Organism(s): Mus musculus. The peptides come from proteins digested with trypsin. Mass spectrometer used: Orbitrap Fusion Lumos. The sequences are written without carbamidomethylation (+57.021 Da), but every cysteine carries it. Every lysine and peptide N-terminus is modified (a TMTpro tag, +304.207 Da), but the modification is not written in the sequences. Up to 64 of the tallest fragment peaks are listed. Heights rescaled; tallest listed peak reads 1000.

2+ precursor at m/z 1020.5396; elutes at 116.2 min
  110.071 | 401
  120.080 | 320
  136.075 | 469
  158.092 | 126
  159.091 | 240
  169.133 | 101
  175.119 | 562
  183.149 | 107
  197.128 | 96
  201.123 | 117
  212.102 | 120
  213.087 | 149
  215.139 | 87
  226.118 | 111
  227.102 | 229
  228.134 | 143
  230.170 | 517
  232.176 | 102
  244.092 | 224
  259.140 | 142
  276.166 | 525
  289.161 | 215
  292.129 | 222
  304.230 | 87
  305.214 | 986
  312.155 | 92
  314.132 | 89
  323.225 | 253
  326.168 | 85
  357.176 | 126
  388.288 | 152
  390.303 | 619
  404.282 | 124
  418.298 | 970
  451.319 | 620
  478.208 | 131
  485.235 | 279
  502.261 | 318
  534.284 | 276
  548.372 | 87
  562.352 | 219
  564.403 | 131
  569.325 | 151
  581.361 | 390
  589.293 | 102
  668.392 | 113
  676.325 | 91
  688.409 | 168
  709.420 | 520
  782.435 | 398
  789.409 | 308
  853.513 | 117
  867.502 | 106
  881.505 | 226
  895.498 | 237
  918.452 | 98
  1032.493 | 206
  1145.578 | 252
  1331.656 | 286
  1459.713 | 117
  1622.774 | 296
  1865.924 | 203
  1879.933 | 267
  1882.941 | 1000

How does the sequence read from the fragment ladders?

A precursor at m/z 1020.5396 with charge 2+ means a neutral mass of 2039.065 Da.

Start at 19.018 (water plus a proton) and follow the y series from the C-terminus:
y1 175.119: +156.101 = R
y2 276.166: +101.047 = T
y4 502.261: +226.095 = tentatively E + P, order unknown
y5 589.293: +87.032 = S
y6 676.325: +87.032 = S
y7 789.409: +113.084 = L/I
y8 918.452: +129.043 = E
y9 1032.493: +114.041 = N
y10 1145.578: +113.085 = L/I
y11 1331.656: +186.078 = W
y12 1459.713: +128.057 = Q
y13 1622.774: +163.061 = Y
Final y -> MH+: 417.30 = L/I with the terminal +304.21

Reading the b ions from the N-terminus, with a proton (1.007) as the start:
b1 418.298: +417.291 = L/I with the terminal +304.21
b2 581.361: +163.063 = Y
b3 709.420: +128.059 = Q
b4 895.498: +186.078 = W

From these steps alone: LYQWLNELSS[gap 226.095]TR. I and L are not distinguished.

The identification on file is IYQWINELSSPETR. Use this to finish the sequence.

226.095: PE, 226.095 by calculation
Total: 2039.065 Da calculated, 2039.065 Da from the precursor.

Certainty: 99%
Fragment assignments: whole tag (305.214), b(1) (418.298), a(1) (390.303), y(1) (175.119), y(2) (276.166), b(3) (709.420), imm Y (136.075), b(2) (581.361), y(4) (502.261), y(7) (789.409), y(13) (1622.774), y(11) (1331.656), y(4)-NH3 (485.235), y(10) (1145.578), imm W (159.091), b(4) (895.498), internal-PE (227.102), internal-NE (244.092), internal-YQ (292.129), y(9) (1032.493), internal-IN (228.134), y(2)-NH3 (259.140), internal-YQW (478.208), internal-INE (357.176), y(1)-NH3 (158.092), internal-LS (201.123), y(12) (1459.713), a(4) (867.502), y(5) (589.293), y(8) (918.452), y(6) (676.325), internal-SPE (314.132)